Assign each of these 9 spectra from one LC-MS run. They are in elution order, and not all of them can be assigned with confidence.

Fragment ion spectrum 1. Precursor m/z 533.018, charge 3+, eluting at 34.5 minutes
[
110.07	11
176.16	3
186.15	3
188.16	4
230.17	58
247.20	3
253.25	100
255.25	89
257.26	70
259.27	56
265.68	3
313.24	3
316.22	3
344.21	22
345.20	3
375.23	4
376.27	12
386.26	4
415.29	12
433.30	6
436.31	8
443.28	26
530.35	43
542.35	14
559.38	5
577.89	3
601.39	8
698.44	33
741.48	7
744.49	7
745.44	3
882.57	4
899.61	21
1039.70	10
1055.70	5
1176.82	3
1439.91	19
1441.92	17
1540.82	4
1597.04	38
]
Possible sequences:
  (tmt)-NVVK(tmt)PAPGK(tmt) 99%
Bond coverage: 8 of 8
Identified fragments:
  230.17 intact tag
  530.35 y3
  1597.04 precursor
  698.44 y5
  443.28 b2
  344.21 b1
  899.61 b4
  542.35 b3
  415.29 a2
  376.27 y1
  601.39 y4
  433.30 y2
  1055.70 y6
  882.57 b4-NH3
  316.22 a1
  577.89 y7²⁺
  265.68 y3²⁺

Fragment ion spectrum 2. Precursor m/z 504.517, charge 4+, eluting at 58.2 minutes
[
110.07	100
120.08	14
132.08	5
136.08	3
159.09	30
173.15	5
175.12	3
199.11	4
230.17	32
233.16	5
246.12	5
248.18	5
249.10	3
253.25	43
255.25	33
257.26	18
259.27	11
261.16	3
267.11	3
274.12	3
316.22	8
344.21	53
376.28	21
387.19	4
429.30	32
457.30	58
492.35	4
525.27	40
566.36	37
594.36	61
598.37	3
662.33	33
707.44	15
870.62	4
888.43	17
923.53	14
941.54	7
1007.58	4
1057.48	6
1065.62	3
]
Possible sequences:
  [+229.1629]-NIHLFSWPEHC[+45.9877]K[+229.1629] 90%
Identified fragments:
  110.07 immonium H
  594.36 b3
  457.30 b2
  344.21 b1
  525.27 y2
  566.36 a3
  662.33 y3
  429.30 a2
  230.17 intact tag
  159.09 immonium W
  376.28 y1
  888.43 y5
  707.44 b4
  923.53 b6-H2O
  120.08 immonium F
  316.22 a1
  941.54 b6
  1057.48 y6-NH3
  246.12 int. SW-CO
  233.16 int. LF-CO
  387.19 y4-H2O²⁺
  249.10 int. EH-H2O
  274.12 int. SW
  267.11 int. EH
  261.16 int. LF

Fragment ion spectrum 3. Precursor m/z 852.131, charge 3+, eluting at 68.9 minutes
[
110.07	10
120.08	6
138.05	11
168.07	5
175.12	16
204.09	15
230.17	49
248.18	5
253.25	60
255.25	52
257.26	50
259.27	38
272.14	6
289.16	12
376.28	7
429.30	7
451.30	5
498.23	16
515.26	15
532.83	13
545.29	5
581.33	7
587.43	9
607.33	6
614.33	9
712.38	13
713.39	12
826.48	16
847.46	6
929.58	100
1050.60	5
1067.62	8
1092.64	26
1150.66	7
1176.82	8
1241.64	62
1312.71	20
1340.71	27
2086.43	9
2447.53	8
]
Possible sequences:
  [+229.1629]-K[+229.1629]INDYC[+45.9877]VM[+15.9949]QLIVVPENR 90%
Identified fragments:
  929.58 b4
  1241.64 b6
  230.17 intact tag
  1340.71 b7
  1092.64 b5
  1312.71 a7
  826.48 y7
  498.23 y4-NH3
  175.12 y1
  515.26 y4
  289.16 y2
  713.39 y6
  614.33 y5
  587.43 b1
  1067.62 y9
  1150.66 y10-CH4SO
  272.14 y2-NH3
  1050.60 y9-NH3

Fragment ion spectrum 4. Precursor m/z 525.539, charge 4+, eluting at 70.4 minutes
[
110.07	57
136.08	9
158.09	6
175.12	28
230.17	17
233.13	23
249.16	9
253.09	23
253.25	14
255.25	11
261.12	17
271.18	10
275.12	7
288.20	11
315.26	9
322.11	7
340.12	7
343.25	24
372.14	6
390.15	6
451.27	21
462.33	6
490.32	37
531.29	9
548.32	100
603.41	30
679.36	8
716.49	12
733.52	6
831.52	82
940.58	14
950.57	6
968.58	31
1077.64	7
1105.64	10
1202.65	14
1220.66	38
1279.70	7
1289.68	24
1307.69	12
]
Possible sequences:
  (tmt)-LFLLDHHDSIMPYLR 80%
  (tmt)-LFILDHHDSLMPYLR 20%
These differ only by I and L, which have the same mass.
Identified fragments, assuming the first:
  548.32 y4
  831.52 b5
  110.07 immonium H
  1220.66 b8
  490.32 b2
  968.58 b6
  603.41 b3
  175.12 y1
  343.25 b1
  1289.68 b9-H2O
  233.13 int. PY-CO
  253.09 int. DH
  451.27 y3
  261.12 int. PY
  230.17 intact tag
  1202.65 b8-H2O
  940.58 a6
  716.49 b4
  1307.69 b9
  288.20 y2
  271.18 y2-NH3
  1105.64 b7
  315.26 a1
  136.08 immonium Y
  531.29 y4-NH3
  679.36 y5
  322.11 int. HDS-H2O
  1077.64 a7
  275.12 int. HH
  340.12 int. HDS
  1279.70 a9
  950.57 b6-H2O
  390.15 int. DHH
  158.09 y1-NH3
  462.33 a2

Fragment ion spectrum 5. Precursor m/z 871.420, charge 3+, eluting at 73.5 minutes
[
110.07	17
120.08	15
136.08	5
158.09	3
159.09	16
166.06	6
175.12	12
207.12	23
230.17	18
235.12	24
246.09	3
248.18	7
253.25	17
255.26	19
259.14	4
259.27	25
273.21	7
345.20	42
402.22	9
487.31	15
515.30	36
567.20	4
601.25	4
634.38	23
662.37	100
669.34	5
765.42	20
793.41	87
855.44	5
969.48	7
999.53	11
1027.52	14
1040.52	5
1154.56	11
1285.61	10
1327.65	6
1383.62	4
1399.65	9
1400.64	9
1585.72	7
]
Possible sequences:
  (tmt)-DGIFMPHWNMNANSVMYVTR 99%
Bond coverage: 14 of 19
Identified fragments:
  662.37 b4
  793.41 b5
  345.20 b1
  515.30 b3
  235.12 int. PH
  634.38 a4
  207.12 int. PH-CO
  765.42 a5
  230.17 intact tag
  110.07 immonium H
  159.09 immonium W
  487.31 a3
  120.08 immonium F
  1027.52 b7
  175.12 y1
  999.53 a7
  1154.56 y10
  1285.61 y11
  1399.65 y12
  402.22 b2
  1585.72 y13
  969.48 y8
  1327.65 b9
  1040.52 y9
  855.44 y7
  136.08 immonium Y
  669.34 y5
  259.14 y2-NH3
  246.09 int. NM
  158.09 y1-NH3

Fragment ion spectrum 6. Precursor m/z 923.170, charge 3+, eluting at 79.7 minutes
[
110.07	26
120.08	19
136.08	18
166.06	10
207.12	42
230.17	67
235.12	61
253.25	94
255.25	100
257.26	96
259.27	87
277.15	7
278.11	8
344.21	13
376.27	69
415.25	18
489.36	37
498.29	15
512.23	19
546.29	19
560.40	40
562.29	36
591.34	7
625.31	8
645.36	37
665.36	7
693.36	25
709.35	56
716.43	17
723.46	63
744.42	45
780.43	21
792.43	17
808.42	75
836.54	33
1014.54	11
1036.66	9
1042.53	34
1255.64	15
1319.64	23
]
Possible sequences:
  (tmt)-NAM(ox)FVPHYNLNANSIIYALK(tmt) 99%
Bond coverage: 13 of 19
Identified fragments:
  808.42 b5
  376.27 y1
  230.17 intact tag
  723.46 y4
  235.12 int. PH
  709.35 b4
  744.42 b5-CH4SO
  207.12 int. PH-CO
  560.40 y3
  645.36 b4-CH4SO
  489.36 y2
  562.29 b3
  1042.53 b7
  836.54 y5
  110.07 immonium H
  1319.64 b9
  780.43 a5
  120.08 immonium F
  512.23 int. PHYN
  136.08 immonium Y
  415.25 b2
  716.43 y11-NH3²⁺
  1255.64 b9-CH4SO
  498.29 b3-CH4SO
  344.21 b1
  1014.54 a7
  1036.66 y7
  625.31 int. PHYNL
  278.11 int. YN
  277.15 int. IY

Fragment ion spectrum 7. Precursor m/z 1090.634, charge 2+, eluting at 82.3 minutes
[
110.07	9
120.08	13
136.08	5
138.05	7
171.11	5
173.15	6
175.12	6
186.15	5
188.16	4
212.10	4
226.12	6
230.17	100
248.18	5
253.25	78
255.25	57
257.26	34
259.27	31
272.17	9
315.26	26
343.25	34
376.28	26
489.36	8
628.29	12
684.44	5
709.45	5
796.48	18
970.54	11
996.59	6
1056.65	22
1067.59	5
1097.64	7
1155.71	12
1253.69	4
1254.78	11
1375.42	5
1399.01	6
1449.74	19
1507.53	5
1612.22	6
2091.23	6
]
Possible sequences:
  (tmt)-LPTGGSLDITSISGYLK(tmt) 99%
Bond coverage: 8 of 16
Identified fragments:
  230.17 intact tag
  343.25 b1
  315.26 a1
  376.28 y1
  796.48 y5
  970.54 b8
  489.36 y2
  1097.64 y8
  996.59 y7
  136.08 immonium Y
  709.45 y4
  1253.69 b11-H2O

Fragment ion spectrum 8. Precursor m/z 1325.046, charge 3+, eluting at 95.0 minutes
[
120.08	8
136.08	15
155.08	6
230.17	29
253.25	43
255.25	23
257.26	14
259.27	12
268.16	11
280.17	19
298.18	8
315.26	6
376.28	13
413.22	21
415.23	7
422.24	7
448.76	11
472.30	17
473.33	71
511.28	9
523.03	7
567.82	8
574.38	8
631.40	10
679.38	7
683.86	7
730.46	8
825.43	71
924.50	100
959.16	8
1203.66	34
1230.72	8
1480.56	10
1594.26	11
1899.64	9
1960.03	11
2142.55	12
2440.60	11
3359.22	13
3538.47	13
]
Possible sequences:
  (tmt)-IEHTDVPLSYYTGILGTPGLTAYAGFFEVGTPK(tmt) 90%
Bond coverage: 10 of 32
Identified fragments:
  924.50 b6
  473.33 y2
  825.43 b5
  1203.66 b9-H2O
  230.17 intact tag
  413.22 b5²⁺
  280.17 int. PLS-H2O
  472.30 b2
  136.08 immonium Y
  376.28 y1
  268.16 int. PGL
  631.40 y4
  511.28 b7²⁺
  730.46 y5
  120.08 immonium F
  574.38 y3
  567.82 b8²⁺
  298.18 int. PLS
  683.86 b10-H2O²⁺
  315.26 a1
  155.08 int. PG

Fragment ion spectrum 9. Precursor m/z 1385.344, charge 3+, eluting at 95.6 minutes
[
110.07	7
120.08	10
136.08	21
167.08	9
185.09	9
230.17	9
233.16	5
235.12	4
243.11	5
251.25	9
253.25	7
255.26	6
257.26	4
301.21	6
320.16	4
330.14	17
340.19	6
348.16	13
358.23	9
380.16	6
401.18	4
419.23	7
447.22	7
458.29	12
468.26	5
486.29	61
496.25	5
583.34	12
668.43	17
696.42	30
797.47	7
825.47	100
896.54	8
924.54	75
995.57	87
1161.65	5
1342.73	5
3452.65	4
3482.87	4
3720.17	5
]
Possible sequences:
  [+229.1629]-AGQPIEVAPSYVFLASNQC[+45.9877]SSYFTGQVLHPNGGAVVNG 60%
  another sequence or form 40%
Identified fragments:
  825.47 b6
  995.57 b8
  924.54 b7
  486.29 b3
  696.42 b5
  136.08 immonium Y
  668.43 a5
  330.14 int. PSY-H2O
  348.16 int. PSY
  458.29 a3
  583.34 b4
  120.08 immonium F
  167.08 int. PS-H2O
  230.17 intact tag
  185.09 int. PS
  358.23 b2
  896.54 a7
  797.47 a6
  447.22 int. PSYV
  419.23 int. FLAS
  110.07 immonium H
  301.21 b1
  340.19 int. PIE
  496.25 int. PNGGAV
  243.11 int. NQ
  1161.65 b10-H2O
  1342.73 b11
  235.12 int. HP
  401.18 int. ASNQ

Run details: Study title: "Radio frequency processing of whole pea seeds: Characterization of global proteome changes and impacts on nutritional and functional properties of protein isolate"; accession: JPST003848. Organism(s): Lathyrus oleraceus subsp. oleraceus. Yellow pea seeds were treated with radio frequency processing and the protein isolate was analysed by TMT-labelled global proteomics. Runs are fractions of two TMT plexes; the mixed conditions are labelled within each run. Sample details: material: seed protein isolate. Protein cleavage by trypsin. Measured on Q Exactive.